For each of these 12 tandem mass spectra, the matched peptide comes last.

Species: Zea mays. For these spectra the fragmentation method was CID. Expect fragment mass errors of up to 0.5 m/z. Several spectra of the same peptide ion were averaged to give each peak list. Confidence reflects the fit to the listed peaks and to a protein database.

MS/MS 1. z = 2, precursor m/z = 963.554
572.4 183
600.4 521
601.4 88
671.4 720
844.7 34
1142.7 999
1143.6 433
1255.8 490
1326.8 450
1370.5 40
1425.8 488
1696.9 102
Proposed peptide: [TMT6plex]-DGVVALGGPSWTVLLGR (high)
Calculated mass: 1925.0937 Da
Intensity explained: 97%
Labelled peaks:
y(7): 844.7
y(11): 1142.7
y(12): 1255.8
y(13): 1326.8
y(14): 1425.8
b(4): 600.4
b(5): 671.4
a(4): 572.4
b(4) isotope: 601.4
y(11) isotope: 1143.6

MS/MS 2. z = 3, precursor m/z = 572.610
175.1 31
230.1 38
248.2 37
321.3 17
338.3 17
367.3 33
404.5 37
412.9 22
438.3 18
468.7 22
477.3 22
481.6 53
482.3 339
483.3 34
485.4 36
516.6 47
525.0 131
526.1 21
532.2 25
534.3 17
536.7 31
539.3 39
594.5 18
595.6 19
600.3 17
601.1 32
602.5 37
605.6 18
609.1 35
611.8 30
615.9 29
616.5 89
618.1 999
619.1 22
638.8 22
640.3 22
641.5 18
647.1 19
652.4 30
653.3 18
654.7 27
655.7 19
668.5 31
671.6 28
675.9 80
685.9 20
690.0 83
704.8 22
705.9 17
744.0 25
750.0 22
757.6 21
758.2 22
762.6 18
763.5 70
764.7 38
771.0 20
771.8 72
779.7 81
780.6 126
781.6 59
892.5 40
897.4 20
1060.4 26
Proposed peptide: [TMT6plex]-HDGEREFMFYR (very high)
Calculated mass: 1714.8089 Da
Intensity explained: 58%
Labelled peaks:
y(1): 175.1
y(2): 338.3
y(3): 485.4
y(5): 763.5
y(6): 892.5
y(7)²⁺: 525.0
y(9)²⁺: 618.1
b(1): 367.3
b(2): 482.3
b(3): 539.3
b(4): 668.5
b(5)²⁺: 412.9
b(6)²⁺: 477.3
b(8)²⁺: 616.5
b(9)²⁺: 690.0
b(2) isotope: 483.3
y(5) isotope: 764.7

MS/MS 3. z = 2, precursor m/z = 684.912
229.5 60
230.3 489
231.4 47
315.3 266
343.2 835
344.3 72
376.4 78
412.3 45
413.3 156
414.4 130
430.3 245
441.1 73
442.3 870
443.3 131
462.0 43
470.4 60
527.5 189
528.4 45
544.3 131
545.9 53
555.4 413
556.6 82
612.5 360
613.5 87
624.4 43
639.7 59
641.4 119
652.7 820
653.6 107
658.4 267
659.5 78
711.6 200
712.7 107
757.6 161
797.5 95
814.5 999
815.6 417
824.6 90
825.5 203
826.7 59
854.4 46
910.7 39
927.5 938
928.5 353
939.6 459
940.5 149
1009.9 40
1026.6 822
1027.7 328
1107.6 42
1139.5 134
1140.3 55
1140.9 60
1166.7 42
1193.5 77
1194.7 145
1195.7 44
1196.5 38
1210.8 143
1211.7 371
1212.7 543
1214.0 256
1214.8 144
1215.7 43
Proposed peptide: [TMT6plex]-LVLGVNNPASR (very high)
Calculated mass: 1367.8088 Da
Intensity explained: 68%
Labelled peaks:
y(4): 430.3
y(5): 544.3
y(6): 658.4
y(7): 757.6
y(8): 814.5
y(9): 927.5
y(10): 1026.6
b(1): 343.2
b(2): 442.3
b(3): 555.4
b(4): 612.5
b(5): 711.6
b(6): 825.5
b(7): 939.6
b(9): 1107.6
b(10): 1194.7
y(4)-H2O: 412.3
y(4)-NH3: 413.3
a(1): 315.3
a(3): 527.5
a(10): 1166.7
b(2) isotope: 443.3
b(3) isotope: 556.6
b(4) isotope: 613.5
y(6) isotope: 659.5
b(5) isotope: 712.7
y(8) isotope: 815.6
b(6) isotope: 826.7
y(9) isotope: 928.5
b(7) isotope: 940.5
y(10) isotope: 1027.7
b(10) isotope: 1195.7

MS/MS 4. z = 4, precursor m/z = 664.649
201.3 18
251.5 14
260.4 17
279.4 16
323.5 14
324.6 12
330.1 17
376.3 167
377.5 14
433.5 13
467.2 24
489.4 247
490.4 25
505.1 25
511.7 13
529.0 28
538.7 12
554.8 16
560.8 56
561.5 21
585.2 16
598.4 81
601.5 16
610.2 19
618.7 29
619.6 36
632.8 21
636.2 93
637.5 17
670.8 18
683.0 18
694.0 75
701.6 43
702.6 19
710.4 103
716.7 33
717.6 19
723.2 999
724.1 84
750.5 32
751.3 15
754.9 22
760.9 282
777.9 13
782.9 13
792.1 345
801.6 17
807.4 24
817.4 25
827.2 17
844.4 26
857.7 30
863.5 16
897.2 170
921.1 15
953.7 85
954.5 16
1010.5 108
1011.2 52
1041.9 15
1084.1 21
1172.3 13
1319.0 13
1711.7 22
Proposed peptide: [TMT6plex]-LFQDK[TMT6plex]ESLYPLLNFLK[TMT6plex] (very high)
Calculated mass: 2654.5656 Da
Intensity explained: 58%
Labelled peaks:
y(1): 376.3
y(2): 489.4
y(4): 750.5
y(8)²⁺: 618.7
y(14)³⁺: 723.2
b(2): 490.4
b(9)²⁺: 792.1
b(11)²⁺: 897.2
b(12)²⁺: 953.7
b(13)²⁺: 1010.5
b(8)-H2O²⁺: 701.6
y(1) isotope: 377.5

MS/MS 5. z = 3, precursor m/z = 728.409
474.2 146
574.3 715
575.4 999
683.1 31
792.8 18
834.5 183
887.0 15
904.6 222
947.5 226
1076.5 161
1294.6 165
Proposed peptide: [TMT6plex]-LAEQYIEAFSNLAQK[TMT6plex] (high)
Calculated mass: 2182.2040 Da
Intensity explained: 98%
Labelled peaks:
y(3): 575.4
b(5): 834.5
b(6): 947.5
b(6)²⁺: 474.2
b(7): 1076.5
b(8)²⁺: 574.3
b(9): 1294.6
b(14)²⁺: 904.6

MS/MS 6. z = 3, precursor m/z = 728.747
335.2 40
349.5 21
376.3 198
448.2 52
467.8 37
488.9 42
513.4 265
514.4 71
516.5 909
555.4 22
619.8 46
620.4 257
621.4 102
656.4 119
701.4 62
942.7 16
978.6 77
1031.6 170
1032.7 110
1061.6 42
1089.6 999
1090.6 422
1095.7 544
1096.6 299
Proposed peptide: [TMT6plex]-GVYAIGDAIPGPM[Oxidation]LAHK[TMT6plex] (high)
Calculated mass: 2183.2178 Da
Intensity explained: 84%
Labelled peaks:
y(1): 376.3
y(2): 513.4
y(4)²⁺: 349.5
y(8): 1095.7
b(4): 620.4
b(8)²⁺: 488.9
b(9): 1089.6
y(13)-H2O³⁺: 516.5
y(2) isotope: 514.4
b(4) isotope: 621.4
b(9) isotope: 1090.6
y(8) isotope: 1096.6

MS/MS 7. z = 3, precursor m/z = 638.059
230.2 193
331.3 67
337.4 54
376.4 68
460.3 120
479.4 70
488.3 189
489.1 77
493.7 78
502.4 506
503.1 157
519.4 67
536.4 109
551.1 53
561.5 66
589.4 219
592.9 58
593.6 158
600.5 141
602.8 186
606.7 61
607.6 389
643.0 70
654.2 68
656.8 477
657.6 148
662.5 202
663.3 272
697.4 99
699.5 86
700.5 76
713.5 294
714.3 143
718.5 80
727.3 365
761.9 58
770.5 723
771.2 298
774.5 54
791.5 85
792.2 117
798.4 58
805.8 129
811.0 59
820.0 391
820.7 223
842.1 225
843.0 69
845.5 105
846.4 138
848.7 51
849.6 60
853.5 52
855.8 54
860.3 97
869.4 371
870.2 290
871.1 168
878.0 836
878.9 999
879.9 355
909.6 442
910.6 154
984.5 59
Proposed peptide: [TMT6plex]-TEEGK[TMT6plex]PLVLNVVR (very high)
Calculated mass: 1911.1559 Da
Intensity explained: 42%
Labelled peaks:
y(5): 600.5
y(6): 699.5
y(8): 909.6
y(10)²⁺: 662.5
y(11)²⁺: 727.3
y(12)²⁺: 791.5
b(1): 331.3
b(2): 460.3
b(3): 589.4
b(5)²⁺: 502.4
b(6)²⁺: 551.1
b(7)²⁺: 607.6
b(8)²⁺: 656.8
b(9)²⁺: 713.5
b(10)²⁺: 770.5
b(11)²⁺: 820.0
b(12)²⁺: 869.4
y(8) isotope: 910.6

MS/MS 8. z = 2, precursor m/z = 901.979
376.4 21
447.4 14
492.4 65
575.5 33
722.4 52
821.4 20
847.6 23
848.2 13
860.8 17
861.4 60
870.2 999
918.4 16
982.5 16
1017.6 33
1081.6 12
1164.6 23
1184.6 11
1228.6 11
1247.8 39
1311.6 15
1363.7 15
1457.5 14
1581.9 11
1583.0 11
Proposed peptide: [TMT6plex]-FDM[Oxidation]GGSAAVFGAAK[TMT6plex] (high)
Calculated mass: 1801.9439 Da
Intensity explained: 17%
Labelled peaks:
y(1): 376.4
y(2): 447.4
y(4): 575.5
y(5): 722.4
y(6): 821.4
y(11): 1164.6
b(2): 492.4
b(8): 982.5
b(9): 1081.6
b(10): 1228.6

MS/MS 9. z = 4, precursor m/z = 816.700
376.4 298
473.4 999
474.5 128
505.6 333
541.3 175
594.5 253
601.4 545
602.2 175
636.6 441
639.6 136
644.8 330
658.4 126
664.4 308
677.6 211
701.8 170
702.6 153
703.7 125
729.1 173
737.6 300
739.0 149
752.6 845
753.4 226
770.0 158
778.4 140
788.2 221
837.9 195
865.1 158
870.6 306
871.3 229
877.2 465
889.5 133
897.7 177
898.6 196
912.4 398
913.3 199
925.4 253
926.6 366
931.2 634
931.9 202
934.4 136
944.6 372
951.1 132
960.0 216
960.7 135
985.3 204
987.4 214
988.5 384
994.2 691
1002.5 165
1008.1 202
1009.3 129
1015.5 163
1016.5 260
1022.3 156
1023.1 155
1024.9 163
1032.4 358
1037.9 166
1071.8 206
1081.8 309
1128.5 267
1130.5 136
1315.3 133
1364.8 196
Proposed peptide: [TMT6plex]-LSDSSGLLQASGGATDVVVGVIDTGVYPK[TMT6plex] (high)
Calculated mass: 3262.7702 Da
Intensity explained: 32%
Labelled peaks:
y(1): 376.4
y(2): 473.4
y(3): 636.6
y(10)²⁺: 639.6
y(16)²⁺: 931.9
y(17)²⁺: 960.0
y(18)²⁺: 988.5
y(19)²⁺: 1032.4
b(7): 889.5
b(8): 1002.5
b(9): 1130.5
b(14)²⁺: 737.6
b(18)²⁺: 944.6
b(19)²⁺: 994.2
b(19)-H2O²⁺: 985.3
b(15)²⁺ or y(13)²⁺: 788.2
y(2) isotope: 474.5

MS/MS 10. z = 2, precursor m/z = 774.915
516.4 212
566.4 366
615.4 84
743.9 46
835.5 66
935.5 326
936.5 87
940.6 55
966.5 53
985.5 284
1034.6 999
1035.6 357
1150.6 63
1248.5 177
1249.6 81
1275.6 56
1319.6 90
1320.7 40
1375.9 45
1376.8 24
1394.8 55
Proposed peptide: [TMT6plex]-AVDVTGPDGSFVR (high)
Calculated mass: 1547.8147 Da
Intensity explained: 70%
Labelled peaks:
y(9): 935.5
y(10): 1034.6
y(12): 1248.5
b(11): 1275.6
y(11)-H2O²⁺: 566.4
b(8)-H2O: 966.5
y(9) isotope: 936.5
y(10) isotope: 1035.6
y(12) isotope: 1249.6

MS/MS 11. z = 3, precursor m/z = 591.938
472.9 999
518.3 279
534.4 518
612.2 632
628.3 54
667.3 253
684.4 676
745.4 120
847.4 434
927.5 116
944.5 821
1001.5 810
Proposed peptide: [TMT6plex]-GDDQQGPYQEHDR (high)
Calculated mass: 1772.7917 Da
Intensity explained: 75%
Labelled peaks:
y(5): 684.4
y(6): 847.4
y(7): 944.5
y(7)²⁺: 472.9
y(8): 1001.5
b(7): 927.5
y(5)-NH3: 667.3
b(4)-NH3: 628.3
a(5): 745.4

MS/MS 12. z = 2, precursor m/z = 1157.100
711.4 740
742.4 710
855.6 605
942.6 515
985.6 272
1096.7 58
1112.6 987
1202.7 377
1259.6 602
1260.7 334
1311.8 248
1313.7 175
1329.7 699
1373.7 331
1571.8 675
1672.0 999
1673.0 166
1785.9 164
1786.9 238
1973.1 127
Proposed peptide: [TMT6plex]-LNADVLEQFITENYTASR (high)
Calculated mass: 2312.1851 Da
Intensity explained: 64%
Labelled peaks:
y(6): 711.4
y(11): 1329.7
y(13): 1571.8
y(15): 1785.9
b(5): 742.4
b(6): 855.6
b(8): 1112.6
b(9): 1259.6
y(11)-H2O: 1311.8
b(9) isotope: 1260.7